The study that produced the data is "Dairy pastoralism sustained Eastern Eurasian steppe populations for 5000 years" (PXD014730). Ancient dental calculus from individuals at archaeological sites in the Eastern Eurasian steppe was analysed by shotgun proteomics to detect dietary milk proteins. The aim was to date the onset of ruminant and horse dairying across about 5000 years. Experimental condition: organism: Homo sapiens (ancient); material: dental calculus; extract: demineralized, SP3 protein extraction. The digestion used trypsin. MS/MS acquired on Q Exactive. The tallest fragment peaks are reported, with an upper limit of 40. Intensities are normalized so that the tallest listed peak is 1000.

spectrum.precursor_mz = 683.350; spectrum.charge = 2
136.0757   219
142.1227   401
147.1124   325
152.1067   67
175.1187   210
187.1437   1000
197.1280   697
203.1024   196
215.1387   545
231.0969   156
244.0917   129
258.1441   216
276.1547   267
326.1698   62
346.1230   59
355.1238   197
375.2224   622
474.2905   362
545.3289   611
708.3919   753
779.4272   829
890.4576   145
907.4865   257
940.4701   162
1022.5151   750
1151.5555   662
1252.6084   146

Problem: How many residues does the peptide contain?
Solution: The peptide is 12 residues long.

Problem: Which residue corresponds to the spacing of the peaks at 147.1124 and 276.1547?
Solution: The difference is 129.0423, which corresponds to glutamate (E), residue mass 129.0426.

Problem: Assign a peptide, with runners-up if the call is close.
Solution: {"LTEDQAYAVVEK": 0.99}

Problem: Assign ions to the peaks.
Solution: Imm-Y = 136.08; y(1) = 147.11; a(2) = 187.14; b(2)-H2O = 197.13; int TE-CO = 203.10; b(2) = 215.14; int TE = 231.10; int DQ = 244.09; y(2)-H2O = 258.14; y(2) = 276.15; b(3)-H2O = 326.17; int TED = 346.12; y(3) = 375.22; y(4) = 474.29; y(5) = 545.33; y(6) = 708.39; y(7) = 779.43; y(8)-NH3 = 890.46; y(8) = 907.49; y(9) = 1022.52; y(10) = 1151.56; y(11) = 1252.61